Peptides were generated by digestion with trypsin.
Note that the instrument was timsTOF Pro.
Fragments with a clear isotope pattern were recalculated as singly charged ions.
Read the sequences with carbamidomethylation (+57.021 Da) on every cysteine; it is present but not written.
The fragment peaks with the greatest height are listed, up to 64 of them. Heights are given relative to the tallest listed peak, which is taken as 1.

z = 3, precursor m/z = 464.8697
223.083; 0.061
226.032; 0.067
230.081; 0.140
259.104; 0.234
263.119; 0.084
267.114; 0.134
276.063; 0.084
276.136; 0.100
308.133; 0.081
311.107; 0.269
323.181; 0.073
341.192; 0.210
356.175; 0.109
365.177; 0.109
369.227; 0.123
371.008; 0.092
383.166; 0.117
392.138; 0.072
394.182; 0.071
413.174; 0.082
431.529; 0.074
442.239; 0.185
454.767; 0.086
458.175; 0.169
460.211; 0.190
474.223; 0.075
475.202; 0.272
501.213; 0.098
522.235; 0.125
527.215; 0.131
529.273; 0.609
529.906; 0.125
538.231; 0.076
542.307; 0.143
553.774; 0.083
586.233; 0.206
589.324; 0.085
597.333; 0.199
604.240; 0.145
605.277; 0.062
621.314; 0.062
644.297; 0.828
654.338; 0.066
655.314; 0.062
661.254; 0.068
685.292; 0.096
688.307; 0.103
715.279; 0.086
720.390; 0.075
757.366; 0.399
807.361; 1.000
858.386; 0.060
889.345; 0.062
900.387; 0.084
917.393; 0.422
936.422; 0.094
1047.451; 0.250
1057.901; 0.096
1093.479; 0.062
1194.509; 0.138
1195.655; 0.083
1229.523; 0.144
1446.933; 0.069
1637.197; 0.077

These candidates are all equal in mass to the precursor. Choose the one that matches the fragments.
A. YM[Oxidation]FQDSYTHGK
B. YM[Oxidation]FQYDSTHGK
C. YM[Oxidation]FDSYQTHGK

B, YM[Oxidation]FQYDSTHGK. Matched fragment ions of the b and y series: 7 for A, 9 for B and 5 for C.

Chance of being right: 99%
Matched peaks:
y7 807.361
y6 644.297
y5 529.273
b2 311.107
y3 341.192
b4 586.233
y4 442.239
b3 458.175
y10 1229.523
b4-CH4SO 522.235
STHG internal 383.166
FQ internal 276.136
b5-CH4SO 685.292
y3-H2O 323.181